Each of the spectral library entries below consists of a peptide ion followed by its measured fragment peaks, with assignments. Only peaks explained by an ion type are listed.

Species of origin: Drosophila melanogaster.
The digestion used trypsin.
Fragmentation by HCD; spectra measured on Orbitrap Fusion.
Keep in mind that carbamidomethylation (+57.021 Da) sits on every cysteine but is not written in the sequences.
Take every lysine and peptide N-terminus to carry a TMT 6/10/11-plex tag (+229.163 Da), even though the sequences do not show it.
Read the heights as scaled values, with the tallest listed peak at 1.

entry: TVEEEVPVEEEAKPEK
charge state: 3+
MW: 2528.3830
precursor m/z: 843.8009
m/z;I(rel);annotation
169.133;0.083;int VP-CO
197.128;0.062;int VP
229.118;0.063;int VE
230.169;1.000;tag ion
241.082;0.071;int EE-H2O
259.092;0.094;int EE
303.222;0.072;a1+
326.171;0.102;int EVP
331.217;0.181;b1+
370.123;0.075;int EEE-H2O
376.275;0.210;y1+
388.135;0.061;int EEE
402.291;0.067;a2+
430.285;0.163;b2+
455.214;0.080;int EEVP
480.317;0.083;y4++
515.836;0.191;y5++
559.330;0.230;b3+
580.357;0.119;y6++
602.370;0.996;y3+
644.880;0.165;y7++
660.375;0.060;a4+
688.371;0.222;b4+
709.397;0.144;y8++
789.418;0.222;a5+
807.460;0.479;y10++
817.413;0.889;b5+
837.798;0.077;prec-H2O+++
888.485;0.134;a6+
916.482;0.807;b6+
959.631;0.056;y4+
964.517;0.162;b13++
986.039;0.057;y13++
1030.664;0.067;y5+
1077.568;0.061;b15++
1112.604;0.090;b8+
1288.748;0.080;y7+
1417.795;0.091;y8+
1570.768;0.064;b12+
1613.912;0.320;y10+
END
Confidence: confident

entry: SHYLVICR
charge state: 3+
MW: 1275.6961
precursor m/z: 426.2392
m/z;I(rel);annotation
110.071;0.175;Imm-H
136.075;1.000;Imm-Y
158.092;0.070;y1-NH3+
175.119;0.157;y1+
185.165;0.059;int LV-CO
213.160;0.068;int LV
227.634;0.110;b2++
230.170;0.323;tag ion
289.207;0.075;a1+
317.202;0.187;b1+
318.122;0.180;y2-NH3+
335.150;0.097;y2+
448.233;0.143;y3+
454.261;0.471;b2+
547.302;0.158;y4+
660.385;0.070;y5+
END
Confidence: confident

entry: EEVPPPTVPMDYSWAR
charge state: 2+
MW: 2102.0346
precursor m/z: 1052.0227
m/z;I(rel);annotation
136.076;0.047;Imm-Y
158.092;0.050;y1-NH3+
159.092;0.045;Imm-W
175.119;0.182;y1+
181.097;0.037;int PT-H2O
199.108;0.027;int PT
230.170;0.250;tag ion
296.160;0.051;int PPT
331.218;0.079;a1+
344.128;0.060;int PMD
359.213;0.224;b1+
393.213;0.031;int PPPT
395.228;0.045;int PPTV
460.260;0.277;a2+
488.255;1.000;b2+
492.282;0.045;int PPPTV
507.190;0.033;int PMDY
559.329;0.257;a3+
587.324;0.273;b3+
682.330;0.438;y5+
684.377;0.063;b4+
710.339;0.113;y12++
797.356;0.033;y6+
1025.447;0.242;y8+
1124.508;0.030;y9+
1225.563;0.057;y10+
1322.615;0.180;y11+
1402.642;0.031;y12-NH3+
1419.667;0.224;y12+
1498.717;0.069;y13-H2O+
1516.723;0.530;y13+
1615.777;0.074;y14+
1744.830;0.046;y15+
END
Confidence: confident

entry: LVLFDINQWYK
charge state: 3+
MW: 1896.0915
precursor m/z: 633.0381
m/z;I(rel);annotation
120.081;0.399;Imm-F
136.076;0.168;Imm-Y
159.092;0.473;Imm-W
230.170;0.537;tag ion
263.103;0.106;int FD
315.260;0.100;a1+
343.254;0.354;b1+
376.275;0.631;y1+
414.327;0.133;a2+
442.323;0.481;b2+
539.339;0.942;y2+
555.407;0.462;b3+
702.475;0.259;b4+
725.417;0.138;y3+
817.501;1.000;b5+
930.588;0.117;b6+
END
Confidence: confident

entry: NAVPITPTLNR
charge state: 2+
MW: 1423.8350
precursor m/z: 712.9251
m/z;I(rel);annotation
158.092;0.065;y1-NH3+
171.112;0.057;int AV
175.119;0.271;y1+
181.097;0.062;int TP-H2O
183.149;0.045;int PI-CO
199.108;0.063;int TP
211.144;0.058;int PI
230.170;0.432;tag ion
272.135;0.103;y2-NH3+
289.162;0.057;y2+
294.181;0.085;int PIT-H2O
312.191;0.107;int PIT
316.218;0.086;a1+
344.212;0.339;b1+
387.255;0.320;a2+
415.249;1.000;b2+
426.234;0.044;int PTLN
486.324;0.172;a3+
514.319;0.770;b3+
583.319;0.162;y5-NH3+
600.346;0.160;y5+
701.393;0.070;y6+
704.411;0.072;prec-NH3++
724.454;0.141;b5+
814.480;0.061;y7+
825.502;0.156;b6+
894.504;0.119;y8-NH3+
911.530;0.913;y8+
1010.598;0.190;y9+
1081.634;0.166;y10+
END
Confidence: confident

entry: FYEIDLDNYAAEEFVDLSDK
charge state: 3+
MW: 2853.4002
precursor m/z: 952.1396
m/z;I(rel);annotation
120.081;0.722;Imm-F
136.076;0.967;Imm-Y
201.086;0.156;int AE
201.123;0.184;int LS
229.118;0.336;int ID
230.170;1.000;tag ion
235.107;0.109;int YA
241.081;0.148;int EE-H2O
259.092;0.134;int EE
277.118;0.140;int EF
330.129;0.180;int AEE
344.145;0.161;int DLD
376.275;0.881;y1+
491.302;0.229;y2+
578.335;0.658;y3+
669.342;0.469;b3+
673.407;0.127;y4-H2O+
691.417;0.441;y4+
782.428;0.292;b4+
806.444;0.389;y5+
897.455;0.896;b5+
905.512;0.185;y6+
1125.562;0.441;b7+
1181.612;0.127;y8+
1239.605;0.414;b8+
END
Confidence: confident